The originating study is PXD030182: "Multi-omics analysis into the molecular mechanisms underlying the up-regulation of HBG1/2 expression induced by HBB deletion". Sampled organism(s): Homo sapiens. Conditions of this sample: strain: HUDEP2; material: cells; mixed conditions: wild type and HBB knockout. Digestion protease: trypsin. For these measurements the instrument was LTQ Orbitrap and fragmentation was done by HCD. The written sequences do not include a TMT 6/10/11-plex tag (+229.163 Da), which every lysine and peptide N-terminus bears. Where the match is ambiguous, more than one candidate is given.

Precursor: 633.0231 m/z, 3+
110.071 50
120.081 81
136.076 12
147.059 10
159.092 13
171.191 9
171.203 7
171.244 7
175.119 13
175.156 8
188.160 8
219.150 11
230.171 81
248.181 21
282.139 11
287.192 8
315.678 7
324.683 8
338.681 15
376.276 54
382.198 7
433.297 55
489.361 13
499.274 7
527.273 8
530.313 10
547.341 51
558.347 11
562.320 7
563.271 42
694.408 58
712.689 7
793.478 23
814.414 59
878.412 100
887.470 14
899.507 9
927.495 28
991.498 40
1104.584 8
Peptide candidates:
1. GM[+15.9949]ELSDLIVFNGK, probability 99%
Mods: oxidation on M2; Formula: C79[13C]8H143N17[15N]2O25S; Theoretical neutral mass: 1896.0432 Da; Error: +2.2 ppm; Matched intensity: 71%; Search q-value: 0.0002; Protein's organism: Homo sapiens; Precursor neutral mass: 1896.047 Da; Order taken from the database: M2-E3, L4-D6
Identified fragments:
imm(F) 120.081
tag ion 230.171
b1 287.192
y1 376.276
y2 433.297
b3-CH4SO 499.274
y3-NH3 530.313
y3 547.341
b3 563.271
y4 694.408
y5 793.478
b6-CH4SO 814.414
b6 878.412
b7-CH4SO 927.495
b7 991.498
b8 1104.584